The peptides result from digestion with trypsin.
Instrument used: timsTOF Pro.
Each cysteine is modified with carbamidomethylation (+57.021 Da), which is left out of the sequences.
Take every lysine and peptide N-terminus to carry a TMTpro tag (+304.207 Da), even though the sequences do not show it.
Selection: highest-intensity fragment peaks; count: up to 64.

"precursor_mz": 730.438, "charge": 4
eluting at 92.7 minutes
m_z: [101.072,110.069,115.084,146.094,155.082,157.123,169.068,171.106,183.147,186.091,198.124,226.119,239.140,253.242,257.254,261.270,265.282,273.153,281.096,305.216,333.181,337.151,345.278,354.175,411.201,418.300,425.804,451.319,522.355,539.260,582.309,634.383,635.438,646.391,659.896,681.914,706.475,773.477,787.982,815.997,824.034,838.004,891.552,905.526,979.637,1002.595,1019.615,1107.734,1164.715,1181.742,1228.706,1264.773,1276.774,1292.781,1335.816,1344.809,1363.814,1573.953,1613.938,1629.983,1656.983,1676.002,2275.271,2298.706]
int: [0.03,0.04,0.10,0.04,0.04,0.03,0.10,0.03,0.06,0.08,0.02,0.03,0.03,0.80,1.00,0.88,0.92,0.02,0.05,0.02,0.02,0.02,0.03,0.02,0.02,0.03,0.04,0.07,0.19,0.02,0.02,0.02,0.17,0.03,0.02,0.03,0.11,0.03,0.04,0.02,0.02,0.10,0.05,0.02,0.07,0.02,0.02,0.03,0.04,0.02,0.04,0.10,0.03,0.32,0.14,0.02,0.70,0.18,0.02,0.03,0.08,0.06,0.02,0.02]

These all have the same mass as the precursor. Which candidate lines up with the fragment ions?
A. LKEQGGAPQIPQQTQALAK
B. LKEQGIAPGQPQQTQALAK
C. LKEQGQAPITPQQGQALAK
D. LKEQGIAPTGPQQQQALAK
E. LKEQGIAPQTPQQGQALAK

LKEQGQAPITPQQGQALAK, choice C.

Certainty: almost certain
Peak assignments: 101.072 [immonium Q]; 305.216 [whole tag]; 354.175 [PQQ internal]; 418.300 [b1]; 425.804 [b2²⁺]; 451.319 [y1]; 522.355 [y2]; 635.438 [y3]; 706.475 [y4]; 838.004 [b10²⁺]; 891.552 [y6]; 979.637 [b3]; 1002.595 [y7-NH3]; 1019.615 [y7]; 1164.715 [b5]; 1292.781 [b6]; 1335.816 [a7]; 1363.814 [b7]; 1573.953 [b9]; 1656.983 [b10-H2O]